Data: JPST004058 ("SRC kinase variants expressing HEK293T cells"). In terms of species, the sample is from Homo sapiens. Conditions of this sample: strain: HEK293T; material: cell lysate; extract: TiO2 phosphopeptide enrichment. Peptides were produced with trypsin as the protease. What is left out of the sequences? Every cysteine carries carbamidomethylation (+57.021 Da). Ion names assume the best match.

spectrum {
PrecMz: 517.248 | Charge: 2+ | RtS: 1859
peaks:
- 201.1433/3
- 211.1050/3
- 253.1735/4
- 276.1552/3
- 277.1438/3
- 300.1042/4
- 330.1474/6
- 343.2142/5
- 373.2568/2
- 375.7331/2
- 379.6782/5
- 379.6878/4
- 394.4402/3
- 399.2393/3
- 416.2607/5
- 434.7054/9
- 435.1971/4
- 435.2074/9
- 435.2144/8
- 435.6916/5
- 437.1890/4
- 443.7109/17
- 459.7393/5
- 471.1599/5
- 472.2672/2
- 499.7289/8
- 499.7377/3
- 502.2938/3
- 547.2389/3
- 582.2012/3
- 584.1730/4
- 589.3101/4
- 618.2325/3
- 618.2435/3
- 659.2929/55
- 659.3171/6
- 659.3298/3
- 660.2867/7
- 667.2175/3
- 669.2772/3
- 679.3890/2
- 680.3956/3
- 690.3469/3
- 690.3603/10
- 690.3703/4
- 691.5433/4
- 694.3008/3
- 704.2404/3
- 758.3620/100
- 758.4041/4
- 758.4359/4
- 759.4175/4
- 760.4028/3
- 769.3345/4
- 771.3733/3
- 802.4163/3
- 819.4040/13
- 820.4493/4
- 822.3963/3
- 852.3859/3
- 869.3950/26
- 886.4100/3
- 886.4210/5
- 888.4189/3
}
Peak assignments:
330.1474 y4(2+)
379.6878 y5(2+)
399.2393 y3-17
416.2607 y3
435.1971 y6-17(2+)
443.7109 y6(2+)
618.2325 b4
659.2929 y4
758.3620 y5
869.3950 y6-17
886.4210 y6
Putative peptide: FQVY(ph)QLR
Certainty: firm
Alternatives: none close
Modifications: phosphorylation on Y4
Formula: C45H69N12O14P
Share of listed intensity explained: 50%
From protein: DNA-directed RNA polymerase I subunit RPA1 (POLR1A, O95602)
Protein positions: 1312-1318
Precursor neutral mass: 1032.481 Da